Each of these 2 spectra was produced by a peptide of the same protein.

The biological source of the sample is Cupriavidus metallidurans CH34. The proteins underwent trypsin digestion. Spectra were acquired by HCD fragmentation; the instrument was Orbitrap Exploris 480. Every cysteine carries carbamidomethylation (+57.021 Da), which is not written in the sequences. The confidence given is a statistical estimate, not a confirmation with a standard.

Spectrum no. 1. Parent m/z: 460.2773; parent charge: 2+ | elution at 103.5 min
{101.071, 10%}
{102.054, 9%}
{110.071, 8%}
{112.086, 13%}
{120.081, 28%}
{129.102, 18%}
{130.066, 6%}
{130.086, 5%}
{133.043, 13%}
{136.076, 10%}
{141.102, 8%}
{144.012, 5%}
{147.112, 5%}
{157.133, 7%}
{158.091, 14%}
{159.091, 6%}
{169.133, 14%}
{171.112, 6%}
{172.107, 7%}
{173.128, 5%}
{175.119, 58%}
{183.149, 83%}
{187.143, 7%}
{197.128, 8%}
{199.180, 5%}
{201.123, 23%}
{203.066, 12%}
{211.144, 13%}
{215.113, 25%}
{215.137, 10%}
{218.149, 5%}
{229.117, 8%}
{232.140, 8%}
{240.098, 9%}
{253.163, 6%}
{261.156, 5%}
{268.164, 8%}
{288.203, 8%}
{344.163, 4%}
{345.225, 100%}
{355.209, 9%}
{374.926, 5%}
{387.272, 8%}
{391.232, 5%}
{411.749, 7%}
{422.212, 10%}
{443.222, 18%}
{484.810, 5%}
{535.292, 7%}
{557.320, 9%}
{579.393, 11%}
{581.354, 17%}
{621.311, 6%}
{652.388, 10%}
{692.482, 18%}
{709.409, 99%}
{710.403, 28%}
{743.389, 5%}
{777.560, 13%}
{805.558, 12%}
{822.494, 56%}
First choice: PLGAGHVIR
How sure: 99%
Fragment assignments: 110.071 [H immonium], 112.086 [R-NH3 immonium], 158.091 [y1-NH3], 171.112 [internal LG], 175.119 [y1], 183.149 [a2], 211.144 [b2], 268.164 [b3], 288.203 [y2], 355.209 [y7 2+], 387.272 [y3], 411.749 [y8 2+], 581.354 [y5], 652.388 [y6], 709.409 [y7], 822.494 [y8]

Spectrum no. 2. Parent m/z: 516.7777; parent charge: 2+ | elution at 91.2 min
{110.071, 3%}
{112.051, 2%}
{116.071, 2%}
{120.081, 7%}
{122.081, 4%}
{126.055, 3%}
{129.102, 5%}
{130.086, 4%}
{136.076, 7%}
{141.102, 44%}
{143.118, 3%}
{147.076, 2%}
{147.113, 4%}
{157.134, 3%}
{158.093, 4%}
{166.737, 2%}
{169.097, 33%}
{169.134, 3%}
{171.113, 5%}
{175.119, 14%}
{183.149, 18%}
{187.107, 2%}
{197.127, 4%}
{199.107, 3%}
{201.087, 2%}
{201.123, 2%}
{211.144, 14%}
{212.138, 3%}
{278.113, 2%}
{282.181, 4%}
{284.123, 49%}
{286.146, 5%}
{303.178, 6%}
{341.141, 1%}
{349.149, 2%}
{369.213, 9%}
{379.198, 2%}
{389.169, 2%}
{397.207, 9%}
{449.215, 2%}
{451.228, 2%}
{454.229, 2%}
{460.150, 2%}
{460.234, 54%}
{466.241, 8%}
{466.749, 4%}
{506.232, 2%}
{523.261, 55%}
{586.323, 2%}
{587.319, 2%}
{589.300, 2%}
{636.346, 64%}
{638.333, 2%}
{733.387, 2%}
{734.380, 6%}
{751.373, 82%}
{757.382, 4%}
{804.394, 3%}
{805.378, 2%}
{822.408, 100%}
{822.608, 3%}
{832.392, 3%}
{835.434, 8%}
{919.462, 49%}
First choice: IPADLGYGAR
How sure: 99%
Fragment assignments: 136.076 [Y immonium], 141.102 [internal PA-CO], 143.118 [internal LG-CO], 158.093 [y1-NH3], 169.097 [internal PA], 171.113 [internal LG], 175.119 [y1], 183.149 [a2], 211.144 [b2], 278.113 [internal GYG], 282.181 [b3], 284.123 [internal PAD], 303.178 [y3], 349.149 [internal GYGA], 369.213 [a4], 379.198 [b4-H2O], 397.207 [b4], 449.215 [y4-NH3], 451.228 [y9-H2O 2+], 454.229 [internal PADLG], 460.234 [y9 2+], 466.241 [y4], 506.232 [y5-NH3], 523.261 [y5], 636.346 [y6], 751.373 [y7], 804.394 [y8-H2O], 805.378 [y8-NH3], 822.408 [y8], 919.462 [y9]

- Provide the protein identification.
  Peptidyl-prolyl cis-trans isomerase (fbp, Q1LQ78).

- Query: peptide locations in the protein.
  PLGAGHVIR (58-66), IPADLGYGAR (85-94).

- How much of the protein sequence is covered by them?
  The covered part amounts to 19 of 115 residues (17%).